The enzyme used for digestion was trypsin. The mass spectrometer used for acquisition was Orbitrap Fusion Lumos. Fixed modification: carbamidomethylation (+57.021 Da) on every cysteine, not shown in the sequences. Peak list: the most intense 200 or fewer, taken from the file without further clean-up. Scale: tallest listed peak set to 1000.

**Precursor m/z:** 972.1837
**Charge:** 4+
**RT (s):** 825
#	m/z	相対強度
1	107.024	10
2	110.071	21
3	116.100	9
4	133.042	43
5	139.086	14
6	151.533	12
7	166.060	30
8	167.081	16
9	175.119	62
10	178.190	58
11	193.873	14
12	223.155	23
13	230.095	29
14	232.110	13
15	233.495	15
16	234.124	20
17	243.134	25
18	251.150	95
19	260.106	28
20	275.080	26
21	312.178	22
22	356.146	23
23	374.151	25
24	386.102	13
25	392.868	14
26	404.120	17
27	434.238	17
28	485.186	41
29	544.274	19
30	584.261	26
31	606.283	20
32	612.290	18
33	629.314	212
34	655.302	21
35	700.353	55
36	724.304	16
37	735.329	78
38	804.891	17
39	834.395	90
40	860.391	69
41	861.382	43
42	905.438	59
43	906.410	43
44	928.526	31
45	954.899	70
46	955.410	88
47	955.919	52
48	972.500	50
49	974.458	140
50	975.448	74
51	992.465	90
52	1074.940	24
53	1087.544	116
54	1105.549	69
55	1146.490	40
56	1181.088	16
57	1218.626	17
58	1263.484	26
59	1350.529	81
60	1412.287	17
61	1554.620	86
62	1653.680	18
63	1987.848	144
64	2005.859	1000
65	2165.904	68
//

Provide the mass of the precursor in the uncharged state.
Taking the proton mass 1.00728 off the m/z and then multiplying by 4 gives 3884.706 Da.

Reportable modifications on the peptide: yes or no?
The answer is no.

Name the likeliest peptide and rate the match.
#1 LHPEEEVASLLENCVCPPGTVGFSCQDCAPGYHR (99%)

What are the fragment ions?
110.071 = immonium H; 133.042 = immonium C(cam); 175.119 = y1; 223.155 = a2; 232.110 = internal CV-CO; 234.124 = y6³⁺; 243.134 = internal LE; 251.150 = b2; 260.106 = internal CV; 275.080 = internal NC; 312.178 = y2; 356.146 = internal PEE; 374.151 = internal NCV; 404.120 = internal ENC; 485.186 = internal PEEE; 544.274 = b10-H2O²⁺; 606.283 = b5; 612.290 = y5-NH3; 629.314 = y5; 700.353 = y6; 735.329 = b6; 834.395 = b7; 860.391 = y7; 905.438 = b8; 954.899 = y17²⁺; 974.458 = b9-H2O; 992.465 = b9; 1074.940 = y19-NH3²⁺; 1087.544 = b10-H2O; 1105.549 = b10; 1218.626 = b11; 1263.484 = y10; 1350.529 = y11; 1554.620 = y13; 1653.680 = y14; 1987.848 = y18-H2O; 2005.859 = y18; 2165.904 = y19

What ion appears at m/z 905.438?
The annotation at m/z 905.438 is b8, which stands for the first 8 residues (LHPEEEVA), charge 1+.

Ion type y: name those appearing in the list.
y1, y2, y5, y6, y7, y10, y11, y13, y14, y17, y18 and y19.